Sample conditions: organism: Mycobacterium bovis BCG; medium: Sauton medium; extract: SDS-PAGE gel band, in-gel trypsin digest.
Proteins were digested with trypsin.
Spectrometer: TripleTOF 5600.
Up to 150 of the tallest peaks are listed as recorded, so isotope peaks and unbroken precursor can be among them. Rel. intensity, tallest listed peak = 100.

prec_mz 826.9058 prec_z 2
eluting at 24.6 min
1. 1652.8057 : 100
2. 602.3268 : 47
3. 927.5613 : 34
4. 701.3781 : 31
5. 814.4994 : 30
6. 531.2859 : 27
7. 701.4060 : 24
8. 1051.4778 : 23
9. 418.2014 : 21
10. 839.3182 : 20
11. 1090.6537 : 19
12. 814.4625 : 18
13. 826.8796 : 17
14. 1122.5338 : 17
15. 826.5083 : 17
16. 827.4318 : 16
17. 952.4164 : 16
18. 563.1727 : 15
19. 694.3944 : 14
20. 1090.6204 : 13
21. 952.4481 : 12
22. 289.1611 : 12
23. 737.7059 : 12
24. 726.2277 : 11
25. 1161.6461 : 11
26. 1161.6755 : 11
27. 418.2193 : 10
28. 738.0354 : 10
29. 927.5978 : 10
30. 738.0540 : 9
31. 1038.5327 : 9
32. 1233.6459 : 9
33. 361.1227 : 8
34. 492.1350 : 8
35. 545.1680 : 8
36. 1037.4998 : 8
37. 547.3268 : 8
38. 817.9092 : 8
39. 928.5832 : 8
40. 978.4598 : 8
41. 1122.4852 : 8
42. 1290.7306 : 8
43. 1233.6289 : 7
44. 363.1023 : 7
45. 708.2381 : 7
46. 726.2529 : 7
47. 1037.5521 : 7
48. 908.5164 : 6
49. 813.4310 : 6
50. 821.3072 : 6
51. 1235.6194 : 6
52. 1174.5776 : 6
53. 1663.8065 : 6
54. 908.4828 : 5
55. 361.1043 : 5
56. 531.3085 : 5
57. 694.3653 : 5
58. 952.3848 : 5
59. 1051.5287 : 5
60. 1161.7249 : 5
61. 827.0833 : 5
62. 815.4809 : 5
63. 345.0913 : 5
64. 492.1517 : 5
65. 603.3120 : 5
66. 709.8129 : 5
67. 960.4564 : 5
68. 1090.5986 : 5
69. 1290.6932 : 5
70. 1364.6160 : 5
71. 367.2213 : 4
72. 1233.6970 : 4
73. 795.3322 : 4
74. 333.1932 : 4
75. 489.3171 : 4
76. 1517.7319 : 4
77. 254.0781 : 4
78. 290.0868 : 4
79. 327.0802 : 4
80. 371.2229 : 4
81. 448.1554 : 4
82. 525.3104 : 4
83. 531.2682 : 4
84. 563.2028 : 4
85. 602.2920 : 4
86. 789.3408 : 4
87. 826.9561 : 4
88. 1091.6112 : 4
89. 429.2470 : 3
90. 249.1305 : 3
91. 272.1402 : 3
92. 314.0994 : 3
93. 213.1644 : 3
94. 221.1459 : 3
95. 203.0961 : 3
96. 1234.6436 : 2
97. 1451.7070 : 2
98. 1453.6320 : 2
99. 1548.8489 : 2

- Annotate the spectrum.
  y2 = 289.1611; y3 = 418.2014; y4 = 531.2859; y5 = 602.3268; y6 = 701.4060; y7 = 814.4625; y8 = 927.5613; y9 = 1090.6204; y10 = 1161.6755; y11 = 1290.6932; b3 = 363.1023; b4 = 492.1350; b5 = 563.1727; b6 = 726.2277; b7 = 839.3182; b8 = 952.4164; b9 = 1051.4778; b10 = 1122.5338; b11 = 1235.6194; b12 = 1364.6160; y2-NH3 = 272.1402; b3-H2O = 345.0913; b5-H2O = 545.1680; b6-H2O = 708.2381; b7-H2O = 821.3072; precursor-H2O(2+) = 817.9092

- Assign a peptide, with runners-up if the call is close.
  DSC(cam)EAYLLVALENR (90%)

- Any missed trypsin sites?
  Missed cleavages: none.

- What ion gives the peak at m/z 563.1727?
  m/z 563.1727 = b5; the first 5 residues (DSCEA), charge 1+.

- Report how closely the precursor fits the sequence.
  Calculated m/z 826.9011 implies an error of +5.7 ppm.